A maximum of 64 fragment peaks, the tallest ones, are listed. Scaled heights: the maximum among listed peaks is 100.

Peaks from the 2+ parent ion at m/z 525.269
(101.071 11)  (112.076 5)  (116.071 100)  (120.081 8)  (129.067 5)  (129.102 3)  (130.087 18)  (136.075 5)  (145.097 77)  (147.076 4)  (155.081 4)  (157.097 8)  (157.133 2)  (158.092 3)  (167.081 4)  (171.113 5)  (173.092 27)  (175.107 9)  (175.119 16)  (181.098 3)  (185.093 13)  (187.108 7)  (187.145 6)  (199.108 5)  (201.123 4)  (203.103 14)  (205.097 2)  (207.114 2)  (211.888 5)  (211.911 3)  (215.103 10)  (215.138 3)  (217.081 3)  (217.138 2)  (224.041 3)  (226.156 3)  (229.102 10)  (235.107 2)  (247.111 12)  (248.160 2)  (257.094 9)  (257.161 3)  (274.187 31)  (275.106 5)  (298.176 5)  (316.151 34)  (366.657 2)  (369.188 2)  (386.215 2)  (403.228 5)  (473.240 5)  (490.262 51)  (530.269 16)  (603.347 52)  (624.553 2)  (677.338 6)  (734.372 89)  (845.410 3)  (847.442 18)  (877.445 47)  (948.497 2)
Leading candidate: TAE(me)MISEVR [0.90]
Theoretical neutral mass: 1048.5223 Da; Cleavages seen: 7 of 8; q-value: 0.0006; Source protein: 4-hydroxy-tetrahydrodipicolinate reductase (dapB, P42976); Neutral mass: 1048.523 Da
Assigned peaks:
(101.071 11) [none]  (112.076 5) [none]  (116.071 100) [none]  (120.081 8) [none]  (129.067 5) [none]  (129.102 3) [none]  (130.087 18) [none]  (136.075 5) [none]  (145.097 77) [a2]  (147.076 4) [none]  (155.081 4) [b2-18]  (157.097 8) [none]  (157.133 2) [none]  (158.092 3) [y1-17]  (167.081 4) [none]  (171.113 5) [none]  (173.092 27) [b2]  (175.107 9) [none]  (175.119 16) [y1]  (181.098 3) [none]  (185.093 13) [none]  (187.108 7) [internal-AE(me)-28]  (187.145 6) [none]  (199.108 5) [none]  (201.123 4) [internal-IS]  (203.103 14) [none]  (205.097 2) [none]  (207.114 2) [none]  (211.888 5) [none]  (211.911 3) [none]  (215.103 10) [internal-AE(me)]  (215.138 3) [none]  (217.081 3) [internal-SE]  (217.138 2) [none]  (224.041 3) [none]  (226.156 3) [none]  (229.102 10) [none]  (235.107 2) [none]  (247.111 12) [internal-E(me)M-28]  (248.160 2) [none]  (257.094 9) [internal-E(me)M-18]  (257.161 3) [y2-17]  (274.187 31) [y2]  (275.106 5) [internal-E(me)M]  (298.176 5) [none]  (316.151 34) [b3]  (366.657 2) [none]  (369.188 2) [none]  (386.215 2) [none]  (403.228 5) [y3]  (473.240 5) [y4-17]  (490.262 51) [y4]  (530.269 16) [none]  (603.347 52) [y5]  (624.553 2) [none]  (677.338 6) [none]  (734.372 89) [none]  (845.410 3) [none]  (847.442 18) [none]  (877.445 47) [y7]  (948.497 2) [none]

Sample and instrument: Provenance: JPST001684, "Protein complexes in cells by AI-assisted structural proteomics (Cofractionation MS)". The sample originates from Bacillus subtilis subsp. subtilis str. 168. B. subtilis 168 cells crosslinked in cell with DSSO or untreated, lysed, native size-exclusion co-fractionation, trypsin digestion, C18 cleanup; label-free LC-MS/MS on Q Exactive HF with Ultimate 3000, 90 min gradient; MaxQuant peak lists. Experimental condition: strain: 168. Digested with trypsin.